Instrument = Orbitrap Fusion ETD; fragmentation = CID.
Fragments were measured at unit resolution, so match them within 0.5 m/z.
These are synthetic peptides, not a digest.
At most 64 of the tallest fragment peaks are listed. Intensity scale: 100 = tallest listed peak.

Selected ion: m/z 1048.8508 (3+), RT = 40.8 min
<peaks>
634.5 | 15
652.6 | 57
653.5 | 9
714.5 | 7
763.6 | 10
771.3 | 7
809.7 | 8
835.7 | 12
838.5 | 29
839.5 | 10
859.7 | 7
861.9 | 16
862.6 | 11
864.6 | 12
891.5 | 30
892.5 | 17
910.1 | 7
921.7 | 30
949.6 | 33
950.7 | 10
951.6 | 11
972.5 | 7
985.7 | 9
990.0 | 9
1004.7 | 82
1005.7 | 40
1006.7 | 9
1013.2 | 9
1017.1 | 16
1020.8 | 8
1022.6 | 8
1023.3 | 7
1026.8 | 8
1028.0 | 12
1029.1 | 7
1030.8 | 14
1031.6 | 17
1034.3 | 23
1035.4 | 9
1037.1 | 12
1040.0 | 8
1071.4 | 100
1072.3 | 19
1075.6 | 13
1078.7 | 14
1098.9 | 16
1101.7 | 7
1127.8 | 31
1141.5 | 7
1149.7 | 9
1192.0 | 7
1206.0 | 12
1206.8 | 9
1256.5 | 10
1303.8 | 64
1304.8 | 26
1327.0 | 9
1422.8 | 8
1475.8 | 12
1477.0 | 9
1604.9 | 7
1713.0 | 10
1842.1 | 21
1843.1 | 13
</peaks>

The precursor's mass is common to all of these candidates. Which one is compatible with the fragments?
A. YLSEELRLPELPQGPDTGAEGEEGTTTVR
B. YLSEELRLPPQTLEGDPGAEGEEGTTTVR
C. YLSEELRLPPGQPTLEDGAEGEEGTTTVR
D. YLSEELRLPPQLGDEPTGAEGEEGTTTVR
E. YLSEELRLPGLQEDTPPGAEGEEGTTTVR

Candidate B. b and y ions matched to peaks: 21 for A, 29 for B, 19 for C, 20 for D and 23 for E.

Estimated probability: 99%
What each peak is: {"y6": 634.5, "y13^2+": 652.6, "b12^2+": 714.5, "y7": 763.6, "b13^2+": 771.3, "b14^2+": 835.7, "y17^2+": 859.7, "b7": 891.5, "y18^2+": 910.1, "b16^2+": 921.7, "y9": 949.6, "y9 isotope": 950.7, "b8": 1004.7, "b8 isotope": 1005.7, "y20^2+": 1022.6, "b19^2+": 1034.3, "y21^2+": 1071.4, "y10": 1078.7, "b20^2+": 1098.9, "b9": 1101.7, "y22^2+": 1127.8, "y11": 1149.7, "b22^2+": 1192.0, "y23^2+": 1206.0, "b23^2+": 1256.5, "y13": 1303.8, "y13 isotope": 1304.8, "y15": 1475.8, "y15 isotope": 1477.0, "y16": 1604.9, "b16": 1842.1, "b16 isotope": 1843.1}